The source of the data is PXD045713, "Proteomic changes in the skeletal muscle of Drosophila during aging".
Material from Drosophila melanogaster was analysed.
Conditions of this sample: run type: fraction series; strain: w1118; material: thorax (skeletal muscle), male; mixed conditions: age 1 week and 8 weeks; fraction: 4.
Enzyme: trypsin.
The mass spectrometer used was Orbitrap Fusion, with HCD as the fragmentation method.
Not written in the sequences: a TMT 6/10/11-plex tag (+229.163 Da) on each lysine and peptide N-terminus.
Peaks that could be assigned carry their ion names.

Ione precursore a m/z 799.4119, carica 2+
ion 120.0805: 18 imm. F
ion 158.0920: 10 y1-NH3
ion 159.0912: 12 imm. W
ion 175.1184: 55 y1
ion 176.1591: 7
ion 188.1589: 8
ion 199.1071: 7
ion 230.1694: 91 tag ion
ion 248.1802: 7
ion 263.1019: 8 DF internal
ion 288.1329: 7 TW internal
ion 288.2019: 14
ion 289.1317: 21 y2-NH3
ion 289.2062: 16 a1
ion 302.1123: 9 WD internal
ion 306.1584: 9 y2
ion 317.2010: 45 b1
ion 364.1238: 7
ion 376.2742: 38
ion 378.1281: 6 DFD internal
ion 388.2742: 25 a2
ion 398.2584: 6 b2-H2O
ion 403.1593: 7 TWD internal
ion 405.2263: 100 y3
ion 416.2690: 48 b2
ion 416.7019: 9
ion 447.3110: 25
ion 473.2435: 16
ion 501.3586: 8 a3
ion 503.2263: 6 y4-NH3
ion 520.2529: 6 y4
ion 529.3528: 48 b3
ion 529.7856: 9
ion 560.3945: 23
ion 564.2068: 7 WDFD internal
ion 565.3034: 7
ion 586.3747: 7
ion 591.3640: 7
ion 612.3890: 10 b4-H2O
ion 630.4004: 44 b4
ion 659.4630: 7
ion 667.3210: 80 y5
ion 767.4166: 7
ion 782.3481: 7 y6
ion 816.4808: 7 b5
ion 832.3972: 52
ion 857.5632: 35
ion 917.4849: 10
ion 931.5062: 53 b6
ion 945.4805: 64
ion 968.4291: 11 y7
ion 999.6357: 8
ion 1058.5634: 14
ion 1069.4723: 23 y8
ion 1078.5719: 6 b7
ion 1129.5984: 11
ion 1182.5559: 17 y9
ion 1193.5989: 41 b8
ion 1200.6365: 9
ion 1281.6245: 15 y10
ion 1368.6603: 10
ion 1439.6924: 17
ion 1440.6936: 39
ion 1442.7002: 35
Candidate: SVLTWDFDVMR (99%)
Mods: only the fixed ones
Monoisotopic mass: 1596.8173 Da
Intensity explained: 63%
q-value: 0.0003
Residues whose order the peaks leave open: none